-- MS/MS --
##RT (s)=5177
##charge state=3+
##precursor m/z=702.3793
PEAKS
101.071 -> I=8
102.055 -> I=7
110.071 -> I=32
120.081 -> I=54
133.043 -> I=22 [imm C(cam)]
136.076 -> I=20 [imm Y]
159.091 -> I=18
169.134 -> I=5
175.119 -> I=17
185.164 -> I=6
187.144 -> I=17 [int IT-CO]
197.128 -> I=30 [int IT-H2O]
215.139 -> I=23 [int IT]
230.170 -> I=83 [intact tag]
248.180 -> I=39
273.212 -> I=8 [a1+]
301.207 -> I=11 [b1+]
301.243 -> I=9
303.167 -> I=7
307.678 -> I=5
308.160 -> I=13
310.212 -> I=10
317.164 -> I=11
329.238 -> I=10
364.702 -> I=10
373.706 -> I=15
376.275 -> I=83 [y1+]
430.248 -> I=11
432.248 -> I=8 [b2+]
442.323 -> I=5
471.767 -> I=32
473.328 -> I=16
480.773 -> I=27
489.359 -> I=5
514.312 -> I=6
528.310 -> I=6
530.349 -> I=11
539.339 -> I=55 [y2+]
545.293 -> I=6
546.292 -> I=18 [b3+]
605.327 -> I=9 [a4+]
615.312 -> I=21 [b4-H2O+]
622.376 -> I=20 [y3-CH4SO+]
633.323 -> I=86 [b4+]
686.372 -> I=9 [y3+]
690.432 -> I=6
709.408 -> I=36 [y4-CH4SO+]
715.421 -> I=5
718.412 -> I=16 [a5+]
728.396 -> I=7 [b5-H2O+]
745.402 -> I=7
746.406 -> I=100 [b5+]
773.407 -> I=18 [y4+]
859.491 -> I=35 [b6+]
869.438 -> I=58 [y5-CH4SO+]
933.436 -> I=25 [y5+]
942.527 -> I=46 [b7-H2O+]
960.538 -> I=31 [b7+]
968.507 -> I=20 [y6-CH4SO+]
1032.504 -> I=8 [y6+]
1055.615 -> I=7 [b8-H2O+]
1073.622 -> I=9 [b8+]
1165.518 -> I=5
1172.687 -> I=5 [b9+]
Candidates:
1. [TMT6plex]-AMNSLITLVC[Carbamidomethyl]SM[Oxidation]YK[TMT6plex]	99%
Formula: C86[13C]8H159N19[15N]2O26S3; Calculated monoisotopic mass: 2104.1136 Da; Error: +1.2 ppm; Intensity explained: 69%; Bonds covered: 13 of 13; Residues whose order the peaks leave open: none

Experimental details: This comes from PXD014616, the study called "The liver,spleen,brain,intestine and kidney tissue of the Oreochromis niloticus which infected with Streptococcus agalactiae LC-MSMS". Organism of origin: Oreochromis niloticus niloticus. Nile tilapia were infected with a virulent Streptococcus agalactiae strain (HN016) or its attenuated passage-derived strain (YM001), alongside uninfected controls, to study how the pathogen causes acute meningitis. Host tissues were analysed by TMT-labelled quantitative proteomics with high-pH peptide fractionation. Sample conditions: fraction: 10. Peptides were generated by digestion with trypsin. Fragment spectra were generated by HCD and measured on Q Exactive.